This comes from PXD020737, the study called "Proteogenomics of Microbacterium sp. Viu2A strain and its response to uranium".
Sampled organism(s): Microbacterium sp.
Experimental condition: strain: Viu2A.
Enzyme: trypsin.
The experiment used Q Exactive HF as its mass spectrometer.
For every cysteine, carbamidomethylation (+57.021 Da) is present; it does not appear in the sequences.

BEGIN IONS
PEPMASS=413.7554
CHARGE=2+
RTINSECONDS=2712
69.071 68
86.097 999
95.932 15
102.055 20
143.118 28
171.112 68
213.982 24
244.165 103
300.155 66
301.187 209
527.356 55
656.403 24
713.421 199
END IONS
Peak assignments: [(244.17, "y_2 +PK"), (301.19, "y_3 +G"), (527.36, "y_5 +LI"), (656.40, "y_6 +E"), (713.42, "y_7 +G"), (171.11, "b_2 +IG"), (300.16, "b_3 +E"), (143.12, "a_2"), (86.10, "L/I immonium"), (102.06, "E immonium")]
Candidates, best first:
1. IGELIGPK - 99%
Formula: C38H67N9O11
Calculated monoisotopic mass: 825.4960 Da
Precursor error: +0.3 ppm
Bond coverage: 5 of 7
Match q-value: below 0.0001
Observed mass: 825.496 Da